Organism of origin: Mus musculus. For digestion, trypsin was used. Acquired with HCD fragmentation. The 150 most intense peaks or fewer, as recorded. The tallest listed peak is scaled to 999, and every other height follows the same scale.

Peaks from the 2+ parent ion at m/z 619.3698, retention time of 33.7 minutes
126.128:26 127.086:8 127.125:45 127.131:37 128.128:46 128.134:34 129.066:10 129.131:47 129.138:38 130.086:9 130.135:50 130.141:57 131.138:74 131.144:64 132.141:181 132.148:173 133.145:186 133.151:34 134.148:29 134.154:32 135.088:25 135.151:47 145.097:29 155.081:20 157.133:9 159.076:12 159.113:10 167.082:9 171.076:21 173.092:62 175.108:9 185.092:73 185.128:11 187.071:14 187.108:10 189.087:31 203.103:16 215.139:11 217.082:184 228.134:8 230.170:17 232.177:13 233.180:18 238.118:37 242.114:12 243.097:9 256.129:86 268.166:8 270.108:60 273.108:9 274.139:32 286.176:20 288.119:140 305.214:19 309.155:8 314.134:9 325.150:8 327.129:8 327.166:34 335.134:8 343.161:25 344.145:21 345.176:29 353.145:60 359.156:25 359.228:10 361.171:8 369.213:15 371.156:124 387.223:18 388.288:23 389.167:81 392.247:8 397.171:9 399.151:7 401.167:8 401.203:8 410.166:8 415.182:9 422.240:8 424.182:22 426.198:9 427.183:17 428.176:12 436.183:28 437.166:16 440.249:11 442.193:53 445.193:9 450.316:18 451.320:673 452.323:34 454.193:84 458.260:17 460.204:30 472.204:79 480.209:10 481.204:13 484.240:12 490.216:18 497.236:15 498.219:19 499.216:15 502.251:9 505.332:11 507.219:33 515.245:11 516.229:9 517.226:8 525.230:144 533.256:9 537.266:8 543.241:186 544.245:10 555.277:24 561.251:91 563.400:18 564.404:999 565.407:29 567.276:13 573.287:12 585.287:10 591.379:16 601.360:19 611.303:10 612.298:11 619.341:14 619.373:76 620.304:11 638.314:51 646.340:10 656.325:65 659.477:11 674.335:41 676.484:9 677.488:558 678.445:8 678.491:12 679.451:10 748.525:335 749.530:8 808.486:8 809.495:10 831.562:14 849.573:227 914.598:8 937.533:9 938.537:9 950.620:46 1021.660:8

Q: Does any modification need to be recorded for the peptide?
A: Yes. What should be reported: a TMTpro tag on K9.

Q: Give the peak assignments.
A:
  451.32 y1 +K[+304.2071]
  564.40 y2 +I
  677.49 y3 +I
  748.53 y4 +A
  849.57 y5 +T
  950.62 y6 +T
  1021.66 y7 +A
  217.08 b2 +TD
  288.12 b3 +A
  389.17 b4 +T
  490.22 b5 +T
  561.25 b6 +A
  674.34 b7 +I
  659.48 y3-H2O
  831.56 y5-H2O
  270.11 b3-H2O
  371.16 b4-H2O
  472.20 b5-H2O
  543.24 b6-H2O
  656.33 b7-H2O
  189.09 a2
  361.17 a4
  533.26 a6
  646.34 a7
  619.37 precursor(2+)
  145.10 int. AT-CO
  155.08 int. AT-H2O
  157.13 int. AI-CO
  159.08 int. DA-CO
  173.09 int. AT
  175.11 int. TT-CO
  185.09 int. TT-H2O
  185.13 int. AI
  187.07 int. DA
  203.10 int. TT
  256.13 int. ATT-H2O
  268.17 int. TAI-H2O
  274.14 int. ATT
  286.18 int. TAI
  345.18 int. ATTA
  387.22 int. TTAI
  305.21 tag ion
  126.13 tag reporter
  127.13 tag reporter
  127.13 tag reporter
  128.13 tag reporter
  128.13 tag reporter
  129.13 tag reporter
  129.14 tag reporter
  130.14 tag reporter
  130.14 tag reporter
  131.14 tag reporter
  131.14 tag reporter
  132.14 tag reporter
  132.15 tag reporter
  133.15 tag reporter
  133.15 tag reporter
  134.15 tag reporter
  134.15 tag reporter
  135.15 tag reporter
  452.32 y1 isotope
  544.25 b6-H2O isotope
  565.41 y2 isotope
  678.49 y3 isotope
  749.53 y4 isotope

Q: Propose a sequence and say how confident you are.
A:
- TDATTAIIK[+304.2071]	0.99

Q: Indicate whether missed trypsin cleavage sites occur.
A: Missed sites: 0.

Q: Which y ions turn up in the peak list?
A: y1, y2, y3, y4, y5, y6 and y7.

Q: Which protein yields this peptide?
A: E3 ubiquitin-protein ligase HUWE1 (Huwe1, Q7TMY8), residues 675 to 683.

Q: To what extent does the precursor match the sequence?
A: The calculated m/z equals 619.3698; accordingly, the error equals 0.0 ppm.